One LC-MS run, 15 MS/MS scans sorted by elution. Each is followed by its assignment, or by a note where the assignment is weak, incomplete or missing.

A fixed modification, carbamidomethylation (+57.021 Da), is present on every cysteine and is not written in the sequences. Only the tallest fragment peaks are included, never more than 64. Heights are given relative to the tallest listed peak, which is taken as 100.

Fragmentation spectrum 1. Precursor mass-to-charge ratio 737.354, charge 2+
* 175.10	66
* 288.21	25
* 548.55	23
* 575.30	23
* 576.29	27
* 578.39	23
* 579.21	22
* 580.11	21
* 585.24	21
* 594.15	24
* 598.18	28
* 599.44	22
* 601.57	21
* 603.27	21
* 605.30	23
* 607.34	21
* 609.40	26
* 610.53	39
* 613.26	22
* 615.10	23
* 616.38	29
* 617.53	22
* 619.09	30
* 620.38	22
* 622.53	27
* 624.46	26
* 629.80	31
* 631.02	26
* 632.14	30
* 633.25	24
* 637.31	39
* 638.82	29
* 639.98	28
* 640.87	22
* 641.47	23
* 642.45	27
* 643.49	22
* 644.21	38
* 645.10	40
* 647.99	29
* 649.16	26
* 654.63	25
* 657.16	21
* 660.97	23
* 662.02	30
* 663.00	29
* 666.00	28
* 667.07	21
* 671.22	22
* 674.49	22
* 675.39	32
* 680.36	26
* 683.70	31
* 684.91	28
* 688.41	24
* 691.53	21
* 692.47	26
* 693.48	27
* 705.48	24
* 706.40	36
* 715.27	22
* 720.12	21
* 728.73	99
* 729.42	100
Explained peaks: 728.73: prec-H2O^2 | 175.10: y1 | 645.10: b5 | 288.21: y2 | 715.27: y6
Match: RAECQNQQGNLR (confidence 0.90)
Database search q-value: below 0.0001 | Stretches of unproven order: R1-Q5, Q7-N10

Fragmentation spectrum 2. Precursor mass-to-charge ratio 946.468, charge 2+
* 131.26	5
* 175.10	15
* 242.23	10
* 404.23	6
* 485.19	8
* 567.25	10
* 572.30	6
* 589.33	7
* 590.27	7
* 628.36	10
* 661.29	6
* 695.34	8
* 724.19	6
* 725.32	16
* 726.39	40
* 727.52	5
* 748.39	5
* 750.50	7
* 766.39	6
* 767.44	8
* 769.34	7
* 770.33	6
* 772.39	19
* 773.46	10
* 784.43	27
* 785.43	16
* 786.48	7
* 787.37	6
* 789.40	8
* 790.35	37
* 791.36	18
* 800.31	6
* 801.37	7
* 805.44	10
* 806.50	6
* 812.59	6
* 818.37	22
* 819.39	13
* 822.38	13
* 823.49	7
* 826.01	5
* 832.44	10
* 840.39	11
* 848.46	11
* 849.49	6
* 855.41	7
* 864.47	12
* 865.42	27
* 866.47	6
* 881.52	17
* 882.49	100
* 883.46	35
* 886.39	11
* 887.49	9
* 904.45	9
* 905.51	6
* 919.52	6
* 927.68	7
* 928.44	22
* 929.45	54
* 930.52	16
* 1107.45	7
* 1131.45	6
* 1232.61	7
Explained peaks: 790.35: a8 | 818.37: b8 | 175.10: y1 | 819.39: b8 isotope | 567.25: y4 | 832.44: y6 | 242.23: b2 | 904.45: a9 | 695.34: y5 | 1232.61: y10 | 801.37: b8-NH3 | 404.23: y3 | 800.31: b8-H2O | 1131.45: y9 | 826.01: y14^2
Match: IQTSTETGNQHKYQTR (confidence 0.90)
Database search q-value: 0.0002 | Stretches of unproven order: I1-Q2, T3-E6, N9-Q10, Q14-T15

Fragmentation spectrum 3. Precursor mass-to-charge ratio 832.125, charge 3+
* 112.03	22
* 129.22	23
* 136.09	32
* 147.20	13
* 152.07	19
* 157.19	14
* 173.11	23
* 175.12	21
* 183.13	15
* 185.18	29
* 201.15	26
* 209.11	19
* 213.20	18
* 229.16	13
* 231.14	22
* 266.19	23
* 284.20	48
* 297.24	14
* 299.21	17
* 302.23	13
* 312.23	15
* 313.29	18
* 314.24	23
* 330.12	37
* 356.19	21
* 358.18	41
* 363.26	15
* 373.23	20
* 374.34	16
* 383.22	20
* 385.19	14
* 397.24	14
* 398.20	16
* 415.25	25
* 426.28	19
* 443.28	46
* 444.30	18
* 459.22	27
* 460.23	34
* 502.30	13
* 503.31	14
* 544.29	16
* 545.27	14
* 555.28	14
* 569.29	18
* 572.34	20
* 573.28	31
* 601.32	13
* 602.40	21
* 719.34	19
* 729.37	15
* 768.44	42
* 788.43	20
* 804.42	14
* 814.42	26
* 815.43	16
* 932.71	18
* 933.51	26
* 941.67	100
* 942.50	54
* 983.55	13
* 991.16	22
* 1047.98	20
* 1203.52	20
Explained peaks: 941.67: y17^2 | 284.20: b3-H2O | 443.28: y4 | 201.15: b2 | 173.11: a2 | 991.16: y18^2 | 383.22: b4-H2O | 1047.98: y19^2 | 373.23: a4 | 426.28: y4-NH3 | 444.30: y4 isotope | 544.29: y5 | 729.37: y7 | 183.13: b2-H2O | 147.20: y1 | 302.23: b3
Match: VTTVLVPSQLQDKNNKGQTPAQK (confidence 0.90)
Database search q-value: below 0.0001 | Stretches of unproven order: V1-T2, P7-K16, G17-Q18, P20-Q22

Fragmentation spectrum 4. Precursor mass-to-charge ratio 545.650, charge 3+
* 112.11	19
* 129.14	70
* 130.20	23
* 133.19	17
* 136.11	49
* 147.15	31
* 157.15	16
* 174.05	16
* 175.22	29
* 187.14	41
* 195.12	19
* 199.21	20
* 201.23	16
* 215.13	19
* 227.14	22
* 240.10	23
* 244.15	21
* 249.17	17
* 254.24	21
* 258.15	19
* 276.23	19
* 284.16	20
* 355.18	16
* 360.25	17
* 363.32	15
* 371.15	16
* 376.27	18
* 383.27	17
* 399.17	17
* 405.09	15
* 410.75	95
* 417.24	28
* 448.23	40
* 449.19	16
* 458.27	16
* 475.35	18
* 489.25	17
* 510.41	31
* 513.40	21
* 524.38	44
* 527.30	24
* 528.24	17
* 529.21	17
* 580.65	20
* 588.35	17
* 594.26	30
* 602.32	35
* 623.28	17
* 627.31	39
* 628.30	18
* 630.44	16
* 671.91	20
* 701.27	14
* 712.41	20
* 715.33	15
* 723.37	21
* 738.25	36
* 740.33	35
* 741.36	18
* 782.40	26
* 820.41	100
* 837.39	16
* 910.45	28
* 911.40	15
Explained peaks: 524.38: b9^2 | 448.23: y8^2 | 627.31: b5 | 740.33: b6 or y13^2 | 147.15: y1 | 910.45: b8 | 782.40: y7 | 513.40: b4 | 723.37: b6-NH3 | 671.91: b12-H2O^2 | 712.41: a6 | 258.15: y2-NH3 | 376.27: y3 | 628.30: b5 isotope | 475.35: y4 | 588.35: y5 | 630.44: b11^2 | 458.27: y4-NH3 | 363.32: y6^2 | 911.40: b8 isotope
Match: RVQENLIGHLVTQK (confidence 0.99)
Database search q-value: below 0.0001 | Stretches of unproven order: R1-E4, T12-Q13

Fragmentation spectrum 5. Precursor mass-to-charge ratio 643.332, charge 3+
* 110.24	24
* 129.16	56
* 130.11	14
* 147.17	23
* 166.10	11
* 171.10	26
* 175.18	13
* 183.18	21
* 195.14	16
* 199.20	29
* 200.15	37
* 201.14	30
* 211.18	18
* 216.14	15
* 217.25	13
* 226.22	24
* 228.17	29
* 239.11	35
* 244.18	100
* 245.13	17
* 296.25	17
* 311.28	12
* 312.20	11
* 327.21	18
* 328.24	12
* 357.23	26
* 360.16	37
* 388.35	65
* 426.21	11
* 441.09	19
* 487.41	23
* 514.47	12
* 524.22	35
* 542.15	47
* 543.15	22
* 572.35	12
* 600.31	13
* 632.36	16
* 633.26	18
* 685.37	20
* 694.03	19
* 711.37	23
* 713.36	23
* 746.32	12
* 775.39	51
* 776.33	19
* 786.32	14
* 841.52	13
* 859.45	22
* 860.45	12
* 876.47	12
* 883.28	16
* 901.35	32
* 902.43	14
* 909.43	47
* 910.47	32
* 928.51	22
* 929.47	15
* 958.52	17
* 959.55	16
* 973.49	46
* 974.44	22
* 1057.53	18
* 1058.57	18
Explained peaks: 244.18: y2 | 129.16: y1-H2O | 542.15: b5 | 524.22: b5-H2O | 239.11: b2 | 901.35: b8 | 357.23: y3 | 713.36: y6 | 147.17: y1 | 543.15: b5 isotope | 928.51: y8 | 694.03: y12^2 | 441.09: b4 | 211.18: a2 | 929.47: y8 isotope | 786.32: b7 or b14^2 | 902.43: b8 isotope | 841.52: y7 | 600.31: y5 | 514.47: y9^2
Match: HTSDTPFDVSKLNELPK (confidence 0.99)
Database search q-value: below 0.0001 | Stretches of unproven order: H1-T2, S3-D4, P6-D8, N13-E14

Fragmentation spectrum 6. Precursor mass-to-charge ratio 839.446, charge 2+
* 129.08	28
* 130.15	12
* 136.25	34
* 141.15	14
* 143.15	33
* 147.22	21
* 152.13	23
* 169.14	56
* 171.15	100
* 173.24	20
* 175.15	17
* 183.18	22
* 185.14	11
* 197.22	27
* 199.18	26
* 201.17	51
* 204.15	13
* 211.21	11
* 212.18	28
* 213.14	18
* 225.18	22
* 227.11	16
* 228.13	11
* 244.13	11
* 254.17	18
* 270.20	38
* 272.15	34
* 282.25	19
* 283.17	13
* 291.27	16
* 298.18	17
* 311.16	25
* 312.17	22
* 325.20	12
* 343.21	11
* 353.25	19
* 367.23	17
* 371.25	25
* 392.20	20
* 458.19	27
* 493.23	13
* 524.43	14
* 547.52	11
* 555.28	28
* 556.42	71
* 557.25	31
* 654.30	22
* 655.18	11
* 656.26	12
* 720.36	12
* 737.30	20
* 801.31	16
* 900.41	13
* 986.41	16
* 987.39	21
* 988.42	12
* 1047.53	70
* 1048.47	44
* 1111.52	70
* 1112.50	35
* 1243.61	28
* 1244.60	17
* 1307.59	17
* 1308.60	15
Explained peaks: 171.15: b2 | 556.42: y10^2 | 1111.52: y10 | 270.20: b3 | 1112.50: y10 isotope | 136.25: immonium Y | 143.15: a2 | 555.28: y5 | 129.08: y1-H2O | 371.25: b4 | 654.30: y6 | 147.22: y1 | 392.20: y4 | 353.25: b4-H2O | 1307.59: y12 | 291.27: y3 | 801.31: y7 | 1308.60: y12 isotope | 204.15: y2 | 900.41: y8 | 655.18: y6 isotope | 343.21: a4
Match: VAVTPVPNVM[Oxidation]VYTSGK (confidence 0.99)
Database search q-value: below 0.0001 | Stretches of unproven order: V1-A2, P5-V6, P7-N8

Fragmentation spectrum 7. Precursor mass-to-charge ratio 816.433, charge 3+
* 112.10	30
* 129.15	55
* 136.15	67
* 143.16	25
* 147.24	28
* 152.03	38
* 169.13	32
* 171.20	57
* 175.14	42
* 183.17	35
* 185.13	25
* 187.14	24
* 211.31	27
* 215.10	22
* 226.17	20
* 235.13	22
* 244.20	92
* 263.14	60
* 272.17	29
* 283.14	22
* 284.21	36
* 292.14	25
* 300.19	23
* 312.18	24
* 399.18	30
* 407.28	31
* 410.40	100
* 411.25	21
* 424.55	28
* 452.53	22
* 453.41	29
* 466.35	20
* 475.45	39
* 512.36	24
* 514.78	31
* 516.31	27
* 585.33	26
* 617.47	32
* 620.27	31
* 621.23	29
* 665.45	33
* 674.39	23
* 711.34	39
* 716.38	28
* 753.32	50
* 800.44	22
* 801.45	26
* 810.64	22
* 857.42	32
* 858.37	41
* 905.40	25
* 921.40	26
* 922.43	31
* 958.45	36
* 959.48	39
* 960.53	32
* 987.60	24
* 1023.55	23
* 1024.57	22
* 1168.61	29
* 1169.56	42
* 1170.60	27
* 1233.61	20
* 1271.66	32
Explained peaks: 129.15: y1-H2O | 475.45: b8^2 | 711.34: b6 | 665.45: y19^3 or b12-H2O^2 | 169.13: b2 | 716.38: y7 | 147.24: y1 | 424.55: b7^2 | 516.31: y5 | 921.40: a8 | 292.14: b5^2 | 987.60: y10 | 674.39: b12^2 | 800.44: y16^2
Match: APREEQHTPVSDISALTVGQALK (confidence 0.90)
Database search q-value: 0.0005 | Stretches of unproven order: A1-P2, R3-E5, P9-D12, S14-L16, T17-V18, G19-L22

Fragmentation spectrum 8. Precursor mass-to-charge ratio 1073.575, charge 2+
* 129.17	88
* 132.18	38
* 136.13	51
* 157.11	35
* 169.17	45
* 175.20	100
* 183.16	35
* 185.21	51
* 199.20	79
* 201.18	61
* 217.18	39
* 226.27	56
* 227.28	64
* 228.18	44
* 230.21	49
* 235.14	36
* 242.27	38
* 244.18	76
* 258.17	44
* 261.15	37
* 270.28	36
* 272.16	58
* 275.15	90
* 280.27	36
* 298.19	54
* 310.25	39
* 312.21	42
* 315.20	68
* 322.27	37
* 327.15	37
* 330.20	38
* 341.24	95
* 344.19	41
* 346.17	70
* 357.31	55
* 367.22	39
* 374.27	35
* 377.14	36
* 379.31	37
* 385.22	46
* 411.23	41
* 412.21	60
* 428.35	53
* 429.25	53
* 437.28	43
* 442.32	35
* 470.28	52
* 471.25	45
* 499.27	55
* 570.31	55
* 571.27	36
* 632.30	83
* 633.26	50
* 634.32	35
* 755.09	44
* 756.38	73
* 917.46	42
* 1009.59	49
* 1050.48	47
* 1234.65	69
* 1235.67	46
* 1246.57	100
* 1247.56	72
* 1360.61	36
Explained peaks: 175.20: y1 | 244.18: a3 | 1234.65: y12 | 201.18: b2 | 272.16: b3 | 1050.48: y10 | 1235.67: y12 isotope | 385.22: b4 | 367.22: b4-H2O | 157.11: y1-H2O | 183.16: b2-H2O
Match: EAAIQVSNVAIFNAATGKADR (confidence 0.65)

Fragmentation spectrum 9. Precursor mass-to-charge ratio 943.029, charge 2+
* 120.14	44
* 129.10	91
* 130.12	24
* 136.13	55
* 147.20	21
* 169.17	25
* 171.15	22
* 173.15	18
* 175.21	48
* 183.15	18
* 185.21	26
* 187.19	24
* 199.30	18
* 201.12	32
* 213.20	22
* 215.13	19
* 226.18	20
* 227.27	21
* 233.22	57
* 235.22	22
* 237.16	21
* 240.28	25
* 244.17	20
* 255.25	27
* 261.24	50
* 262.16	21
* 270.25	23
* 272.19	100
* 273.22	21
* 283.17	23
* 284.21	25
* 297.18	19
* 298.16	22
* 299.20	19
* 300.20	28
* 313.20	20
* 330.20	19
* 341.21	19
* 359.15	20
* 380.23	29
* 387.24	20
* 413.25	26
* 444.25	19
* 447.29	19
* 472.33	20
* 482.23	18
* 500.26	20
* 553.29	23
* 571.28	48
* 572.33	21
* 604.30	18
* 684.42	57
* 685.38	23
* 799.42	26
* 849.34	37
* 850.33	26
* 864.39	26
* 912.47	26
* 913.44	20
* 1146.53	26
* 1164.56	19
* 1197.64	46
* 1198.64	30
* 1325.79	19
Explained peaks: 272.19: y2 | 233.22: a2 | 684.42: y6 | 261.24: b2 | 571.28: y5 | 175.21: y1 | 1197.64: y11 | 1198.64: y11 isotope | 413.25: b4-H2O | 912.47: y8 | 799.42: y7 | 553.29: y5-H2O | 685.38: y6 isotope | 572.33: y5 isotope | 472.33: y4 | 1325.79: y12
Match: FILGEKGEVLDIVAEPR (confidence 0.99)
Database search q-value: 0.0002 | Stretches of unproven order: F1-I2, L3-E5, G7-V9, A14-E15

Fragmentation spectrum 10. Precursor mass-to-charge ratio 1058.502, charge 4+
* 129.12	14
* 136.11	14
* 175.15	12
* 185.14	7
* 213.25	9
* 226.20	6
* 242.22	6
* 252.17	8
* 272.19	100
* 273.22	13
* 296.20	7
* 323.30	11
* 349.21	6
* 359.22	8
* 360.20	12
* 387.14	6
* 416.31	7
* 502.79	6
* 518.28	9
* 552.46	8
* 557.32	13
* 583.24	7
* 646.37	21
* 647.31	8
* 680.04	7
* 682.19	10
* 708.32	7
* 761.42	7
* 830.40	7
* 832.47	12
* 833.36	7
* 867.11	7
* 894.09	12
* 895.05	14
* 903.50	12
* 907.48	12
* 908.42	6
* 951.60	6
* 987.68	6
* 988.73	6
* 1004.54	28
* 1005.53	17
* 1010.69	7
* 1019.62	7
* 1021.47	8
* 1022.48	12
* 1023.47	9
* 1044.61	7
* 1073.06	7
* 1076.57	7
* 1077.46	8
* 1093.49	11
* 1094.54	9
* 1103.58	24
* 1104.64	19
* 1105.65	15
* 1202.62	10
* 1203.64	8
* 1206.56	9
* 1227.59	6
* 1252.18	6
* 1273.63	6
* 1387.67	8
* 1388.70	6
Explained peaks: 272.19: y2-NH3 | 1004.54: y10 | 1103.58: y11 | 646.37: y6 | 1104.64: y11 isotope | 1005.53: y10 isotope | 136.11: immonium Y | 360.20: y3 | 903.50: y9 | 175.15: y1 | 832.47: y8 | 1202.62: y12 | 518.28: y5 | 1077.46: b20^2 | 647.31: y6 isotope | 1387.67: y14 or y27^2 | 1203.64: y12 isotope | 552.46: y11^2 | 830.40: b7 | 761.42: y7 | 583.24: b5-NH3 | 1019.62: b19^2 | 833.36: y8 isotope | 867.11: b16^2 | 502.79: y10^2 | 1273.63: y13 | 1227.59: b23^2 | 387.14: b3-NH3
Match: CDKPVVMVGAM[Oxidation]RPSTSM[Oxidation]SADGPFNLYNAVVTAADKASANR (confidence 0.65); CDKPVVM[Oxidation]VGAMRPSTSM[Oxidation]SADGPFNLYNAVVTAADKASANR (confidence 0.15); CDKPVVM[Oxidation]VGAM[Oxidation]RPSTSMSADGPFNLYNAVVTAADKASANR (confidence 0.10)
Too few site-determining ions to place the modification firmly.

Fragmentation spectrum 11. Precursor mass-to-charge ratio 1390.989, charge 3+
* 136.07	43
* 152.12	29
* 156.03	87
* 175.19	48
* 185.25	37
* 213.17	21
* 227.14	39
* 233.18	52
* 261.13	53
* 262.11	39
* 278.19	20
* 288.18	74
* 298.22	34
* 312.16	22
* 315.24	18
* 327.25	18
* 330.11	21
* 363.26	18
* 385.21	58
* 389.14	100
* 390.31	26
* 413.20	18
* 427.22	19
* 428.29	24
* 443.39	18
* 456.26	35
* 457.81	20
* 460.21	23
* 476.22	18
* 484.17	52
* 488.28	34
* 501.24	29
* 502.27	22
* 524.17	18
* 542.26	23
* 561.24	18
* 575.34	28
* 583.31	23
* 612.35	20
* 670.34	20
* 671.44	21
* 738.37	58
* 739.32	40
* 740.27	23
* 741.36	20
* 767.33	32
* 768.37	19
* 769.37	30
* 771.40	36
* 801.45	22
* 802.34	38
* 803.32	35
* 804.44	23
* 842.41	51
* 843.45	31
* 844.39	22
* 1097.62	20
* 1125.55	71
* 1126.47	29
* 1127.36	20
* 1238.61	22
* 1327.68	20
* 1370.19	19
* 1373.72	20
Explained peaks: 288.18: y2 | 1125.55: y11 | 385.21: b7^2 or y3-H2O | 842.41: y8 | 175.19: y1 | 136.07: b2^2 | 771.40: y7 | 456.26: b4 | 843.45: y8 isotope | 769.37: b7 | 1126.47: y11 isotope | 428.29: a4 | 1238.61: y12 | 612.35: a6 | 561.24: y5 | 327.25: b3
Match: LRGEPSEGM[Oxidation]LCSFSELGISDDHSGIIELPADAPIGTDIR (confidence 0.90)
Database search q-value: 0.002 | Stretches of unproven order: L1-R2, P5-E7, G8-E27, P29-D31, P33-I34, G35-D37

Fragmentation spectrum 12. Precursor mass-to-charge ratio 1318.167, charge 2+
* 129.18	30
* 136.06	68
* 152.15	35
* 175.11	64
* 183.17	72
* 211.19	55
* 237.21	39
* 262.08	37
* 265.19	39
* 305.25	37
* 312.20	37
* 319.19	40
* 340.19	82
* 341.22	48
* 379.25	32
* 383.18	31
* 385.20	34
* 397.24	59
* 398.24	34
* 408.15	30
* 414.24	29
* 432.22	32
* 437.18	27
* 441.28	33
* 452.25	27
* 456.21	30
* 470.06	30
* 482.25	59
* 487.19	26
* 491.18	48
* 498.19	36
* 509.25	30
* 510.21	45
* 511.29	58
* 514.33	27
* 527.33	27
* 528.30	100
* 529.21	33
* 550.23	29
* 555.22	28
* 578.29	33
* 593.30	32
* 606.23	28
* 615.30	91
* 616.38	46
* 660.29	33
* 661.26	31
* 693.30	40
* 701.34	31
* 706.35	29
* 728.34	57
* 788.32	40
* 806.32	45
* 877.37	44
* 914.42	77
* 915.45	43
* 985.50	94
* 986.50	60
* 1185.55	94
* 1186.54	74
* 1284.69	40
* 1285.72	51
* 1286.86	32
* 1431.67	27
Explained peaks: 528.30: y4 | 1185.55: y11 | 985.50: y9 | 615.30: y5 | 914.42: y8 | 1186.54: y11 isotope | 175.11: y1 | 986.50: y9 isotope | 728.34: y6 | 616.38: y5 isotope | 510.21: y4-H2O | 915.45: y8 isotope | 1284.69: y12 | 237.21: a2 | 265.19: b2 | 529.21: y4 isotope | 414.24: y3-NH3 | 1431.67: y13
Match: YTPLEGLTNSQFVSIAGEISPQQR (confidence 0.90)
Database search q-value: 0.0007 | Stretches of unproven order: Y1-T2, P3-Q11, S14-I15, G17-E18, P21-Q23

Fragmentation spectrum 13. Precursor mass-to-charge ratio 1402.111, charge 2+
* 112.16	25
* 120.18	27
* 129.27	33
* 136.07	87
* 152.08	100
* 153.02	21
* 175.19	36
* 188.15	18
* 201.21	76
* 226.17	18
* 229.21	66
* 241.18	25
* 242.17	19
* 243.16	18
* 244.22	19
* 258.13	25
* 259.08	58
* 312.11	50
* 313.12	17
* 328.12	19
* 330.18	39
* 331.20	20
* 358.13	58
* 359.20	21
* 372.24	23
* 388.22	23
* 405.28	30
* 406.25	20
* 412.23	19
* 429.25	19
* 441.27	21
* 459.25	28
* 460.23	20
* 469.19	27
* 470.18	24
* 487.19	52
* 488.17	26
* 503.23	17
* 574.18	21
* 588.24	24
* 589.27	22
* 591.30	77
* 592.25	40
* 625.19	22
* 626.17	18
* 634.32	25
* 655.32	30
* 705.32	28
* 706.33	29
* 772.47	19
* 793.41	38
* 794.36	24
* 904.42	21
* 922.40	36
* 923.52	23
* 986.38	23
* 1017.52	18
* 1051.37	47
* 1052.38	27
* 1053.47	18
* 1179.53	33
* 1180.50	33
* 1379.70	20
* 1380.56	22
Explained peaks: 136.07: immonium Y | 201.21: a2 | 229.21: b2 | 358.13: b3 | 487.19: b4 | 330.18: a3 | 175.19: y1 | 655.32: y5 | 459.25: a4 | 705.32: b6 | 469.19: y3 or b4-H2O | 120.18: immonium F | 634.32: b5 | 986.38: y8 | 1017.52: b17^2
Match: DLEEFAM[Oxidation]SYEESLKEESDSVFM[Oxidation]R (confidence 0.90)
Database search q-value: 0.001 | Stretches of unproven order: D1-L2, M7-E15, E16-S17, S19-M22

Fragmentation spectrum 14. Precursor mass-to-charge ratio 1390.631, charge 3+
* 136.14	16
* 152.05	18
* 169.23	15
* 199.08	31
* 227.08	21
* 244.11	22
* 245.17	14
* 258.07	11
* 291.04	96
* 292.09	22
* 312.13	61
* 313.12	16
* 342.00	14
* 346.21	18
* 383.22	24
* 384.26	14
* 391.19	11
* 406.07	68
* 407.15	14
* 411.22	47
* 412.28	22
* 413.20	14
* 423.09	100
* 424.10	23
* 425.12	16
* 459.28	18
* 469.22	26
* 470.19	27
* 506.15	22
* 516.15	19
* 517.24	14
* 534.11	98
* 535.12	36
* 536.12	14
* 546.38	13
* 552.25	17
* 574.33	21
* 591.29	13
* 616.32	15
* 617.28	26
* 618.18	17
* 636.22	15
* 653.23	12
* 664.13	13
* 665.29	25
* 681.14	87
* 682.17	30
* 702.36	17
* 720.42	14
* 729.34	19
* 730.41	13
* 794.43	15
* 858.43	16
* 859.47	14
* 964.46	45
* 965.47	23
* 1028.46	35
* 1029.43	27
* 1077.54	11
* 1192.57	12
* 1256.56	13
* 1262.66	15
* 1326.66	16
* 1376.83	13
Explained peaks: 1028.46: y9 | 1029.43: y9 isotope | 469.22: y4 | 729.34: y6 | 136.14: immonium Y | 858.43: y7 | 1326.66: y12 | 616.32: y5 | 720.42: y13^2 | 664.13: b5-H2O or y12^2 | 258.07: y2-NH3
Match: CMDQFPVDVYQGGAGTSVNM[Oxidation]NTNEVLANIGLELM[Oxidation]GHQK (confidence 0.90)
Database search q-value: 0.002 | Stretches of unproven order: C1-V25, A27-I29, G30-L31, G35-K38

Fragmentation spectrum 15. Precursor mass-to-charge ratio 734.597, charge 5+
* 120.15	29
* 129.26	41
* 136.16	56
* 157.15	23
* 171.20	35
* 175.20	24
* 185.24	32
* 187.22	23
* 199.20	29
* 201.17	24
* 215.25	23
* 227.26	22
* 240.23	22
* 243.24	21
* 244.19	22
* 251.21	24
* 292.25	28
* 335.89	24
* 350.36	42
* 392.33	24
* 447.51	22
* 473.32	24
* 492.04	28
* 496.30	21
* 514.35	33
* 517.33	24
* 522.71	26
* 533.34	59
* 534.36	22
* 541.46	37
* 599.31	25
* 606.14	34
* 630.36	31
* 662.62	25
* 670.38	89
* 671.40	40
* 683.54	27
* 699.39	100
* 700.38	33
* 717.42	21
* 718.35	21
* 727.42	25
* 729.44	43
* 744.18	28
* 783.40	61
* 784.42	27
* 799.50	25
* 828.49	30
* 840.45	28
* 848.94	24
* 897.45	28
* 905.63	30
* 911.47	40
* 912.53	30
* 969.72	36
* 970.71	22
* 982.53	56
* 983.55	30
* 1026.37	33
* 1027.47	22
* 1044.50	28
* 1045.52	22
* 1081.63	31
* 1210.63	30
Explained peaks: 670.38: y6 | 783.40: y7 | 533.34: y5 | 982.53: y9 | 136.16: immonium Y | 911.47: y8 | 671.40: y6 isotope | 541.46: y10^2 | 969.72: y18^2 | 1081.63: y10 | 983.55: y9 isotope | 1210.63: y11 | 912.53: y8 isotope | 905.63: y17^2 | 492.04: y9^2 | 1044.50: b9 | 897.45: b8-H2O | 522.71: b9^2 | 662.62: y12^2 | 392.33: y7^2 or b7-H2O^2 | 848.94: y16^2 | 175.20: y1 | 335.89: y6^2 or b6-H2O^2 | 157.15: y1-H2O | 1045.52: b9 isotope | 534.36: y5 isotope
Match: ESTQNKLNEIVAIYQKLTGNTLEVAQLHSTLGR (confidence 0.90)
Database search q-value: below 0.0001 | Stretches of unproven order: E1-E9, I10-Q15, T18-T21, S29-G32

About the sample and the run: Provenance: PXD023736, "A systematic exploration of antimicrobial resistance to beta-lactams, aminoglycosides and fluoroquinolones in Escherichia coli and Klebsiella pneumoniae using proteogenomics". The sample was sourced from Escherichia coli. Recorded for this sample: material: cell pellet; medium: Mueller-Hinton II broth; time: overnight culture. Cleaved with trypsin. Run on Orbitrap Fusion Lumos, fragmented with HCD. Fragments were measured at unit resolution, so match them within 0.5 m/z.